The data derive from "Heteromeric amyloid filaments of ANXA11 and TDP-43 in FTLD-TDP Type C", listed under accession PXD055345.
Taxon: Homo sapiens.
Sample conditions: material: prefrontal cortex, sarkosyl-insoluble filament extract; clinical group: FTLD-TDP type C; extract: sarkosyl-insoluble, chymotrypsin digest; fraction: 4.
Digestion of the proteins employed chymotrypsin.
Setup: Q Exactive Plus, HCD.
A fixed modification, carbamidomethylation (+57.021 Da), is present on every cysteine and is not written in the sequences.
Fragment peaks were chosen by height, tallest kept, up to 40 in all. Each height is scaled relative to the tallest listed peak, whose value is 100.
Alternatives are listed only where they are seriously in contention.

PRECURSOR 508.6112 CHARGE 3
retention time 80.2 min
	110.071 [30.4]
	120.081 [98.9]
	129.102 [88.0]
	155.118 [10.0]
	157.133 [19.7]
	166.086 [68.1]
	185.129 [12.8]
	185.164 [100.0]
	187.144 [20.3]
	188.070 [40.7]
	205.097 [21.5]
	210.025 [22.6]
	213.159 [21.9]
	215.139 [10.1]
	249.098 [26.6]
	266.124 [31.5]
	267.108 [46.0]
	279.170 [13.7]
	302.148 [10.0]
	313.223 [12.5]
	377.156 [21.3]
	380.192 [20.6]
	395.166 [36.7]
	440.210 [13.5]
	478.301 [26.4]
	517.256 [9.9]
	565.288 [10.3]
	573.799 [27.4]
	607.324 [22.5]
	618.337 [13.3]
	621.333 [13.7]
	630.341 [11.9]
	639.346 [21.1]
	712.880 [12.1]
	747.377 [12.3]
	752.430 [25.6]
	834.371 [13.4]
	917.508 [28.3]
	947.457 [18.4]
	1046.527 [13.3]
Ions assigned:
- 110.071: H immonium
- 120.081: F immonium
- 157.133: int(AL-CO)
- 166.086: y1
- 185.129: int(AL)
- 185.164: a2
- 213.159: b2
- 249.098: int(EH-H2O)
- 266.124: int(HQ)
- 267.108: int(EH)
- 279.170: y2
- 313.223: int(IKA)
- 377.156: int(EHQ-H2O)
- 380.192: int(LEH)
- 395.166: int(EHQ)
- 440.210: int(PDNI)
- 478.301: y4
- 607.324: b5
- 639.346: int(PDNIKA)
- 712.880: y12++
- 917.508: y8
- 1046.527: b9
Candidate: VLEHQPDNIKALF, probability 99%
Formula: C70H110N18O20; Mass error: -1.7 ppm; Explained intensity: 65%; Species: Homo sapiens; Observed mass: 1522.812 Da; Order not shown by the fragments: E3-Q5, P6-I9, K10-A11